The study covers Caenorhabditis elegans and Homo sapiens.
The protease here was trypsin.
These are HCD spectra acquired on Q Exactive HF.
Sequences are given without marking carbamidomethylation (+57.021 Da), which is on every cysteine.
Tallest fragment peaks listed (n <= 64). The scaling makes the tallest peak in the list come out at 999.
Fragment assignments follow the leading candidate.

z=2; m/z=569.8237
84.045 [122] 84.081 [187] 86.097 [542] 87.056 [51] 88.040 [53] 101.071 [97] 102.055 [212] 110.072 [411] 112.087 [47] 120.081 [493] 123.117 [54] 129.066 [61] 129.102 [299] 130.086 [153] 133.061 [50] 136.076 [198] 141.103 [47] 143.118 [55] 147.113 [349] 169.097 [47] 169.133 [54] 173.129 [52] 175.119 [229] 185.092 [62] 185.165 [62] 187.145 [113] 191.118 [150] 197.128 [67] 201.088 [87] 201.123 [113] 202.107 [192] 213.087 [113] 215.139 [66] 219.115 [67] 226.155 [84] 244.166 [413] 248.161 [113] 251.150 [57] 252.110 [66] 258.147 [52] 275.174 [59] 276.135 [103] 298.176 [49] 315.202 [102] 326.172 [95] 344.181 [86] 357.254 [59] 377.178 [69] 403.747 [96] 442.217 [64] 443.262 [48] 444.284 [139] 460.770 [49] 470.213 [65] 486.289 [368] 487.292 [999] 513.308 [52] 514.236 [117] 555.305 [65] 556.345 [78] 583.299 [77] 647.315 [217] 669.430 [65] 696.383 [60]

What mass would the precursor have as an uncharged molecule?
1137.633 Da, from (m/z − 1.00728) × 2.

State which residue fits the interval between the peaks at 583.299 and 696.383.
They sit 113.084 apart, and that matches leucine or isoleucine (L/I) (residue mass 113.084).

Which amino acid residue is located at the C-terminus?
Lysine [K].

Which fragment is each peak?
y1 +K = 147.113, y2 +P = 244.166, y3 +A = 315.202, y4 +Q = 443.262, y5 +I = 556.345, y6 +L = 669.430, y7²⁺ +H = 403.747, y8²⁺ +N = 460.770, b2 +FA = 219.115, b4 +NH = 470.213, b5 +L = 583.299, b6 +I = 696.383, y1-H2O = 129.102, y1-NH3 = 130.086, y2-H2O = 226.155, y3-NH3 = 298.176, a2 = 191.118, a4 = 442.217, a5 = 555.305, imm(Q-NH3) = 84.045, imm(K-NH3) = 84.081, imm(L/I) = 86.097, imm(N) = 87.056, imm(Q) = 101.071, imm(H) = 110.072, imm(F) = 120.081

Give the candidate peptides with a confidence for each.
FANHLIQAPK
Probability: 99%

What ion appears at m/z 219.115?
m/z 219.115 corresponds to b2, i.e. the first 2 residues (FA), charge 1+.

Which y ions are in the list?
y1, y2, y3, y4, y5, y6, y7 and y8.

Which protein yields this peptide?
CUB_2 domain-containing protein (C49C3.9, Q9XUF6, Caenorhabditis elegans), residues 385 to 394.